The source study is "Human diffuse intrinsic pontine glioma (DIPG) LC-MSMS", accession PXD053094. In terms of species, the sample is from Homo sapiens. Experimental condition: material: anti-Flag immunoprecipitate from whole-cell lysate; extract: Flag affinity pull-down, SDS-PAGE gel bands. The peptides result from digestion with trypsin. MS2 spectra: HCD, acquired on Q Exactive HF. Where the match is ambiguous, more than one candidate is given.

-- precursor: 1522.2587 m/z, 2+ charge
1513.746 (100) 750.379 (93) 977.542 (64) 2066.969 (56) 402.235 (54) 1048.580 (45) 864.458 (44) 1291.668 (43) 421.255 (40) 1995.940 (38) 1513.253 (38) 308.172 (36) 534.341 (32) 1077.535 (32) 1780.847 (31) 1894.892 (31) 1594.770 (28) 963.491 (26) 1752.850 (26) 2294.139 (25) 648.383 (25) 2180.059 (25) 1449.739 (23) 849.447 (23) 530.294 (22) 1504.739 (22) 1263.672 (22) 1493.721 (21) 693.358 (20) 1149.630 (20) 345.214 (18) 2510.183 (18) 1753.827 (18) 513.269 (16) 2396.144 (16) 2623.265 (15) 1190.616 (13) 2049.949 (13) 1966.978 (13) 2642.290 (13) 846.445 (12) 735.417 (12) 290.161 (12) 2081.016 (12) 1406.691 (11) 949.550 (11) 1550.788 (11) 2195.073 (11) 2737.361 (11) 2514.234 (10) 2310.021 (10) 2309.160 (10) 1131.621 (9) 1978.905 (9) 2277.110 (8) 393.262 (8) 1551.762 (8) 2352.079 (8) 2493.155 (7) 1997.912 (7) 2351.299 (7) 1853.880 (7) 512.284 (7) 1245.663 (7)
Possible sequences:
- HGIILNSEIATNGETSDTLNNVGYQGPTK	very likely, 95%
Molecular formula: C129H207N37O48
Error: +4.4 ppm
Share of listed intensity explained: 93%
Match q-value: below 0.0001
Species: Homo sapiens
Residues whose order the peaks leave open: H1-I3, G13-E14, P27-K29
Ion assignments: 1513.746 (parent-NH3++), 750.379 (y7), 977.542 (b9), 2066.969 (y20), 402.235 (y4), 1048.580 (b10), 864.458 (b8), 1291.668 (y12), 421.255 (b4), 1995.940 (y19), 1513.253 (parent-H2O++), 308.172 (b3), 534.341 (b5), 1077.535 (y10), 1780.847 (y17), 1894.892 (y18), 1594.770 (y15), 963.491 (y9), 1752.850 (b17), 2294.139 (b22), 648.383 (b6), 2180.059 (y21), 1449.739 (b14), 849.447 (y8), 530.294 (y5), 1263.672 (b12), 1493.721 (y14), 693.358 (y6), 1149.630 (b11), 345.214 (y3), 2510.183 (y24), 513.269 (y5-NH3), 2396.144 (y23), 2623.265 (y25), 1190.616 (y11), 2049.949 (y20-NH3), 1966.978 (b19), 2642.290 (b25), 846.445 (b8-H2O), 735.417 (b7), 290.161 (b3-H2O), 2081.016 (b20), 1406.691 (y13), 949.550 (a9), 1550.788 (b15), 2195.073 (b21), 2514.234 (b24), 1131.621 (b11-H2O), 1978.905 (y19-NH3), 2277.110 (b22-NH3), 393.262 (a4), 2493.155 (y24-NH3), 1853.880 (b18), 512.284 (y5-H2O), 1245.663 (b12-H2O)